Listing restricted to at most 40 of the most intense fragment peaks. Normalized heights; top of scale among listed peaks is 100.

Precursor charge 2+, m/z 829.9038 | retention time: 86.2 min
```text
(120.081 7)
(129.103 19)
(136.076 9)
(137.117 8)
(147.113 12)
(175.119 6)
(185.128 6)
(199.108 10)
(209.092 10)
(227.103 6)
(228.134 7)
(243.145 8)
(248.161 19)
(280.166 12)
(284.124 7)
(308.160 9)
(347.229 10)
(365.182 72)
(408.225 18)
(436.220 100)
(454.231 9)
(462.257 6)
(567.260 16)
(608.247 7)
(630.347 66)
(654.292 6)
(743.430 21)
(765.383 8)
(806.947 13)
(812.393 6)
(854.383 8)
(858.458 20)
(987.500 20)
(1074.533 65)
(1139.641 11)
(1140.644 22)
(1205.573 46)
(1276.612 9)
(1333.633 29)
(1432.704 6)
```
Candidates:
1. EPVGAMSEDLPADVTK, 99%
Modified residues: none
Formula: C70H115N17O27S
Precursor mass error: +3.7 ppm
Explained intensity: 81%
Bond coverage: 14 of 15
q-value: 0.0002
Residues whose order the peaks leave open: P11-A12
Fragment annotation:
```text
(120.081 7) = unassigned
(129.103 19) = y1-H2O
(136.076 9) = unassigned
(137.117 8) = unassigned
(147.113 12) = y1
(175.119 6) = unassigned
(185.128 6) = unassigned
(199.108 10) = a2
(209.092 10) = b2-H2O
(227.103 6) = b2
(228.134 7) = internal VGA
(243.145 8) = unassigned
(248.161 19) = y2
(280.166 12) = unassigned
(284.124 7) = internal PAD
(308.160 9) = b3-H2O
(347.229 10) = y3
(365.182 72) = b4-H2O
(408.225 18) = unassigned
(436.220 100) = b5-H2O
(454.231 9) = b5
(462.257 6) = y4
(567.260 16) = b6-H2O
(608.247 7) = unassigned
(630.347 66) = y6
(654.292 6) = b7-H2O
(743.430 21) = y7
(765.383 8) = y15++
(806.947 13) = unassigned
(812.393 6) = unassigned
(854.383 8) = unassigned
(858.458 20) = y8
(987.500 20) = y9
(1074.533 65) = y10
(1139.641 11) = unassigned
(1140.644 22) = unassigned
(1205.573 46) = y11
(1276.612 9) = y12
(1333.633 29) = y13
(1432.704 6) = y14
```

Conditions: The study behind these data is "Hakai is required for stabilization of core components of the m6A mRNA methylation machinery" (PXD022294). Sample organism: Drosophila melanogaster. Recorded for this sample: strain: S2R+; material: cells; silac mix: Hakai knockdown (heavy) vs lacZ control knockdown (light), forward. Enzyme used for proteolysis: trypsin. How were the spectra acquired? On Q Exactive Plus, using HCD.